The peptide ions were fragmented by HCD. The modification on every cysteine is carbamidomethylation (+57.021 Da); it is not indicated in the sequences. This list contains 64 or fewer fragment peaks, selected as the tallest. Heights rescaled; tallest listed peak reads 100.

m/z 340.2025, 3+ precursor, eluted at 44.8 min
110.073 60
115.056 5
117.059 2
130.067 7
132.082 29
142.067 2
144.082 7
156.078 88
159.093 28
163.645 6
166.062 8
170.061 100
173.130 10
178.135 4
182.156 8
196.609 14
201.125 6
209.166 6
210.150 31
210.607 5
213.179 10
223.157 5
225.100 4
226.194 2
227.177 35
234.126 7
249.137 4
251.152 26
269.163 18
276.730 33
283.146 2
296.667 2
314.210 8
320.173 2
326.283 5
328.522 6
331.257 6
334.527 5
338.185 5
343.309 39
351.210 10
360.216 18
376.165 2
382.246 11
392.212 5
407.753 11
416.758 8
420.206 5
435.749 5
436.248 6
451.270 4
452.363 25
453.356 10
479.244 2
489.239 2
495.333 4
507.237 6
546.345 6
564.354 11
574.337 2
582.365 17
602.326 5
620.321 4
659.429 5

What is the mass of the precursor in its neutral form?
That works out to 1017.586 Da: (m/z − 1.00728) × 3.

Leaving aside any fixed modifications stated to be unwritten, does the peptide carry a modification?
No modifications to list.

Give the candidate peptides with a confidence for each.
  WLHSLLLH: very strong

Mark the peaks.
110.07 is immonium H; 156.08 is y1; 159.09 is immonium W; 251.15 is y2-18; 269.16 is y2; 314.21 is internal SLL; 320.17 is internal LHS-18; 334.53 is precursor-17(3+); 338.19 is internal LHS; 351.21 is y6-18(2+); 360.22 is y6(2+); 382.25 is y3; 407.75 is y7-18(2+); 416.76 is y7(2+); 451.27 is internal LHSL; 495.33 is y4; 564.35 is y5-18; 582.37 is y5

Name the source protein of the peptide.
5-hydroxytryptamine receptor 3C (HTR3C, Q8WXA8), residues 346 to 353; number of other genes with the same peptide: 2.

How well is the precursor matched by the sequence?
Error in ppm: +9.5 (calculated m/z 340.1993).